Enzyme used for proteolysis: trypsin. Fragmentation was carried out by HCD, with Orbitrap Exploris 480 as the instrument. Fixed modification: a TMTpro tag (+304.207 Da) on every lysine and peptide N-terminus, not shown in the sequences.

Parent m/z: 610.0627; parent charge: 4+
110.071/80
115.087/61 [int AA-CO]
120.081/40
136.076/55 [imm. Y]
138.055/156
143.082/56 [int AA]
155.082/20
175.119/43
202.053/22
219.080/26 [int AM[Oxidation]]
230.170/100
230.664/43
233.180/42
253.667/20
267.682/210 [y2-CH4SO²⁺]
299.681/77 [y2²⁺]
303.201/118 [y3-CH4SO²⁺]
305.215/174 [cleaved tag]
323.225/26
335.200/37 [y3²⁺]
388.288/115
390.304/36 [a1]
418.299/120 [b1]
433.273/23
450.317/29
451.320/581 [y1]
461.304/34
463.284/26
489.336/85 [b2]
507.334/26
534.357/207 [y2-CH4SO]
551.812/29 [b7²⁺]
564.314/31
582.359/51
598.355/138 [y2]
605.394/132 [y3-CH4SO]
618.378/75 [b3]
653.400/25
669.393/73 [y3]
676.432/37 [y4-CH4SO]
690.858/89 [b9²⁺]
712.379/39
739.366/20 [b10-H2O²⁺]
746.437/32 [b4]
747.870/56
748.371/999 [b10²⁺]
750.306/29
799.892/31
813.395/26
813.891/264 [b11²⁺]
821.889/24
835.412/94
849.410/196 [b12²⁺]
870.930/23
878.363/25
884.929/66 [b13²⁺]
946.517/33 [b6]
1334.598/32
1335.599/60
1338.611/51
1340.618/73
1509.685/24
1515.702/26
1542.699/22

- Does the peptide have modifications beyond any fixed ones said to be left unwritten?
  Yes, as follows: oxidation on M15.

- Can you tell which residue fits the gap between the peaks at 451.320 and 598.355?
  A gap of 147.035 fits methionine (M) with oxidation, residue mass 147.035.

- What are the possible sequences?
  LAEQAERYDDMAAAM[Oxidation]K (prob. 0.99)

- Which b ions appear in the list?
  b1, b2, b3, b4, b6, b7, b9, b10, b11, b12 and b13.

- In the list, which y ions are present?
  y1, y2 and y3.